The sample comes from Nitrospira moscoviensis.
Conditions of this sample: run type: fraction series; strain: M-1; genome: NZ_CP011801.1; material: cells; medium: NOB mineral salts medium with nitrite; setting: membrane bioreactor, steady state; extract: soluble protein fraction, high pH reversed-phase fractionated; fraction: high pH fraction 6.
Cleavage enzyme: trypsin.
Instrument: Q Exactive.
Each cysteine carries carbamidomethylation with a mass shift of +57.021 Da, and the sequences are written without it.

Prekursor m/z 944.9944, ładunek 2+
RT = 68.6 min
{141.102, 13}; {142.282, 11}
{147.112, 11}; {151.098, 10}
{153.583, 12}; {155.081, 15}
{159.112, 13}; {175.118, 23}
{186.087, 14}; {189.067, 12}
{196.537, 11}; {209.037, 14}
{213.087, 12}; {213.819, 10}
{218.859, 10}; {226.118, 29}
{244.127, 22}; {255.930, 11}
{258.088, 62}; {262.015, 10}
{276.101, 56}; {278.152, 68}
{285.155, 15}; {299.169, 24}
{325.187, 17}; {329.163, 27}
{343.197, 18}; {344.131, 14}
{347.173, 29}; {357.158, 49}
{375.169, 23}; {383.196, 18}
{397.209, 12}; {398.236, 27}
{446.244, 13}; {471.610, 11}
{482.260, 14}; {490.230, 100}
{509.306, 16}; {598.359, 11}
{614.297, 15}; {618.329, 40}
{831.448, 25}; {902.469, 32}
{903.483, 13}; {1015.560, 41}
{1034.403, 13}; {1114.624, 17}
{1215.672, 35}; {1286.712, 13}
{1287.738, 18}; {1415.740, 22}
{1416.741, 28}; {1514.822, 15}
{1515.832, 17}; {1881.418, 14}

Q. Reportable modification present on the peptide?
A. Nope.

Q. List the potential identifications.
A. MGSVVEATVLANVKPDMK
Estimated confidence: 99%

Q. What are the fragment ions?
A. 147.112 = y1 | 278.152 = y2 | 490.230 = y4 | 618.329 = y5 | 831.448 = y7 | 902.469 = y8 | 1015.560 = y9 | 1114.624 = y10 | 1215.672 = y11 | 1286.712 = y12 | 1415.740 = y13 | 1514.822 = y14 | 189.067 = b2 | 276.101 = b3 | 375.169 = b4 | 258.088 = b3-H2O | 357.158 = b4-H2O | 347.173 = a4 | 186.087 = int(AN) | 213.087 = int(PD) | 226.118 = int(GSV-H2O) | 244.127 = int(GSV) | 285.155 = int(ANV) | 299.169 = int(LAN) | 343.197 = int(GSVV) | 398.236 = int(VLAN) | 1416.741 = y13 M+1 | 1515.832 = y14 M+1

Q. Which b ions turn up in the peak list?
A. b2, b3 and b4.

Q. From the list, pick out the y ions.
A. y1, y2, y4, y5, y7, y8, y9, y10, y11, y12, y13 and y14.

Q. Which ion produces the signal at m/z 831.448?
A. m/z: 831.448 | Ion: y7 | Description: the last 7 residues (NVKPDMK), charge 1+

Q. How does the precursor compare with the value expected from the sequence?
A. Error -2.9 ppm vs. calculated m/z 944.9972.